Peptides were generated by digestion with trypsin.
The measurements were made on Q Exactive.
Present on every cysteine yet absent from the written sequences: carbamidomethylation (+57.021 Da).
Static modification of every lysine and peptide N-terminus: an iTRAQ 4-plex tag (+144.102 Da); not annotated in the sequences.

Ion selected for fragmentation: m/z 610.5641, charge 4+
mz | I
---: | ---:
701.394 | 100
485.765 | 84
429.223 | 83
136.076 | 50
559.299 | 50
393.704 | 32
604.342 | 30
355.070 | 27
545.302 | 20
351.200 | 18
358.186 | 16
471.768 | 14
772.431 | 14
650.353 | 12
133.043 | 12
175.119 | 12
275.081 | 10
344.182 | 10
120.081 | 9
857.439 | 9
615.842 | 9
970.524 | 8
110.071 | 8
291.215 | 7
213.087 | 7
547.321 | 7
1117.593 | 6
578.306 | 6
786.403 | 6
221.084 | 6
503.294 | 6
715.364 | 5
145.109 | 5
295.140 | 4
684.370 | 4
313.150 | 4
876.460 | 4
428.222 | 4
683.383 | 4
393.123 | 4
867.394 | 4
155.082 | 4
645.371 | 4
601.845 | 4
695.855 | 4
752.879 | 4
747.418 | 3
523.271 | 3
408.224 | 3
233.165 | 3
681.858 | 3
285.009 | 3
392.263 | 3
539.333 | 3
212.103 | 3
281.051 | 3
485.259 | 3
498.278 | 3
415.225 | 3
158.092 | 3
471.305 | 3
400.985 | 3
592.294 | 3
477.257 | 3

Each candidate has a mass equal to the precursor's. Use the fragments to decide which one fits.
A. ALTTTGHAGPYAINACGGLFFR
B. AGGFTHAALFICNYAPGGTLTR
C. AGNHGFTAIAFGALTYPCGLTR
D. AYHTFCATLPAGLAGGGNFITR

Answer: B
Count of matched b and y ions: 1 for A, 21 for B, 1 for C and 3 for D.

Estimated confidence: very high, 99%
Ions assigned: [(110.071, "Imm-H"), (120.081, "Imm-F"), (133.043, "Imm-C(cam)"), (136.076, "Imm-Y"), (145.109, "cleaved tag"), (155.082, "internal-PG"), (158.092, "y1-NH3"), (175.119, "y1"), (212.103, "internal-PGG"), (275.081, "internal-CN"), (313.150, "internal-PGGT"), (351.200, "y7^2"), (358.186, "b6^2"), (393.704, "b7^2"), (429.223, "b8^2"), (477.257, "b4"), (485.765, "b9^2"), (547.321, "y5"), (559.299, "b10^2"), (578.306, "b5"), (604.342, "y6"), (615.842, "b11^2"), (683.383, "y7-H2O"), (684.370, "y7-NH3"), (695.855, "b12^2"), (701.394, "y7"), (715.364, "b6"), (752.879, "b13^2"), (772.431, "y8"), (786.403, "b7"), (857.439, "b8"), (970.524, "b9"), (1117.593, "b10")]